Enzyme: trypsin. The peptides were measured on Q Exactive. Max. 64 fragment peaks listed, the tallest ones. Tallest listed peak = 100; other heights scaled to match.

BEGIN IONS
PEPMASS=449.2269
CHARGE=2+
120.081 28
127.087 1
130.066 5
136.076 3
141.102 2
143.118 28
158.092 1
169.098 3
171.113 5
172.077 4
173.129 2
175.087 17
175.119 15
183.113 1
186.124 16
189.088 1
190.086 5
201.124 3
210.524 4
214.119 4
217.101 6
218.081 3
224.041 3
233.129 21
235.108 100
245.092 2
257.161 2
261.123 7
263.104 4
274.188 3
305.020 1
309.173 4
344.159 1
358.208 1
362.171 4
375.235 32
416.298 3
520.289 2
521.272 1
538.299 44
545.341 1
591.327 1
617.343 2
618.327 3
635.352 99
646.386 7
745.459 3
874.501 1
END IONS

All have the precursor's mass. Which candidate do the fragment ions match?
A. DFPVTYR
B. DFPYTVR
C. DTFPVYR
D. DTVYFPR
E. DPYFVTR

B: DFPYTVR. Matching the b and y ions to the spectrum gives 4 for A, 6 for B, 1 for C, 1 for D and 2 for E.

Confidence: 99%
Peak identities:
- y1, 175.119
- y2, 274.188
- y3, 375.235
- y4, 538.299
- y5, 635.352
- b2, 263.104
- y1-17, 158.092
- y2-17, 257.161
- y3-17, 358.208
- y4-18, 520.289
- y4-17, 521.272
- y5-18, 617.343
- y5-17, 618.327
- y5-18^2+, 309.173
- b2-18, 245.092
- a2, 235.108
- internal TV-28, 173.129
- internal TV-18, 183.113
- internal TV, 201.124
- internal PY-28, 233.129
- internal PY, 261.123
- internal PYT-18, 344.159
- internal PYT, 362.171
- immonium F, 120.081
- immonium Y, 136.076